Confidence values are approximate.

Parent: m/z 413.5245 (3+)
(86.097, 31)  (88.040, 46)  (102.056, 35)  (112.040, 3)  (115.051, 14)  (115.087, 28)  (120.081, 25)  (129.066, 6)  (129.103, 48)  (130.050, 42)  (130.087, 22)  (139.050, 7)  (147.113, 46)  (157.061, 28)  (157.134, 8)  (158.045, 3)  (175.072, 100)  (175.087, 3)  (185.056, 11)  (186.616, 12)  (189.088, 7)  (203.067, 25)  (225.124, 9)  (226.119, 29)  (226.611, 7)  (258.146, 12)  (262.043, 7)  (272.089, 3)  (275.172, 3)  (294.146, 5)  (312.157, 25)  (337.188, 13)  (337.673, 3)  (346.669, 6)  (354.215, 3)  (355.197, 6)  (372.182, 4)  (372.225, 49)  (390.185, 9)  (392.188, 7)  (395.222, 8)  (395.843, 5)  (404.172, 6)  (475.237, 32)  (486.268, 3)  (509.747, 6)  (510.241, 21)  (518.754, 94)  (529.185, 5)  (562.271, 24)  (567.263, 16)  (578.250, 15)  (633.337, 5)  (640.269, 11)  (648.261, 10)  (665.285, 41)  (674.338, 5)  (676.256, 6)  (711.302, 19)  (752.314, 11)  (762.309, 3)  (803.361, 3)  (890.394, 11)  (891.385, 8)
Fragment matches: 147.113 = y1 +K, 275.172 = y2 +Q, 372.225 = y3 +P, 186.616 = y3 2+, 486.268 = y4 +N, 633.337 = y5 +F, 395.222 = y6 2+ +R, 475.237 = y7 2+ +C[Carbamidomethyl], 518.754 = y8 2+ +S, 562.271 = y9 2+ +S, 203.067 = b2 +DS, 129.103 = y1-H2O, 130.087 = y1-NH3, 258.146 = y2-NH3, 354.215 = y3-H2O, 355.197 = y3-NH3, 509.747 = y8-H2O 2+, 510.241 = y8-NH3 2+, 185.056 = b2-H2O, 272.089 = b3-H2O, 88.040 = a1, 175.072 = a2, 226.119 = internal-PQ, 404.172 = internal-SC[Carbamidomethyl]R, 578.250 = internal-C[Carbamidomethyl]RFN, 120.081 = imm. F
Interpretation: DSSC[Carbamidomethyl]RFNPQK (0.99)
PTMs: carbamidomethylation on C4 | Precursor error: +0.6 ppm | Explained intensity: 58% | Cleavages seen: 9 of 9

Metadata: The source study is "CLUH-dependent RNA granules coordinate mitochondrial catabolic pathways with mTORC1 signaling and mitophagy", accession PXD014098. Taxon: Mus musculus. Experimental condition: material: primary hepatocytes; genotype: liver-specific Cluh knockout. Peptides were produced with trypsin as the protease. Instrument: Q Exactive, HCD.